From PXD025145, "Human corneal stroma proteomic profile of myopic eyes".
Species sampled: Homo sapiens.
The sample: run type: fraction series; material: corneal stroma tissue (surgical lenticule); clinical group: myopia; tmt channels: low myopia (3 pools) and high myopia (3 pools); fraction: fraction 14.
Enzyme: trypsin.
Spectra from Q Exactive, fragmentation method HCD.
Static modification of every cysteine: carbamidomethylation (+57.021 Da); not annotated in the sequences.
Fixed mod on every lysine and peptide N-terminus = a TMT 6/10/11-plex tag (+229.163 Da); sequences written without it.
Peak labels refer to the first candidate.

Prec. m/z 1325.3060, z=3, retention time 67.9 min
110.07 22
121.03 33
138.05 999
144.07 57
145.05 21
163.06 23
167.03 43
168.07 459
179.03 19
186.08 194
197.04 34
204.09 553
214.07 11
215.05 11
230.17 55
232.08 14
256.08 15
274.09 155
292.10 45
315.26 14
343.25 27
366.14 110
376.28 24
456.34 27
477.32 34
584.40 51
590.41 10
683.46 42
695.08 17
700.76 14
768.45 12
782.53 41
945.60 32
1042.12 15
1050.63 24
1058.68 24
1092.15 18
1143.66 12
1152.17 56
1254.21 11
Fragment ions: 376.28 y1, 477.32 y2, 590.41 y3, 343.25 b1, 456.34 b2, 584.40 b3, 683.46 b4, 782.53 b5, 945.60 b6, 1058.68 b7, 315.26 a1, 138.05 HexNAc fragment oxonium, 144.07 HexNAc fragment oxonium, 168.07 HexNAc-2H2O oxonium, 186.08 HexNAc-H2O oxonium, 204.09 HexNAc oxonium, 274.09 NeuAc-H2O oxonium, 292.10 NeuAc oxonium, 366.14 HexHexNAc oxonium, 700.76 Y0+++, 768.45 Y1+++, 1050.63 Y0++, 1152.17 Y1++, 110.07 immonium H, 230.17 cleaved tag
Rank 1: LLQVVYLHSNN[Glycan:HexNAc3Hex6NeuAc1]ITK with an M+1 precursor 90%
Modified residues: an N-glycan of composition HexNAc3Hex6NeuAc1 on N11
Molecular formula: C162[13C]8H280N26[15N]2O78
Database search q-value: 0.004
Protein: Biglycan (BGN, P21810)
Location: 301-314
Organism: Homo sapiens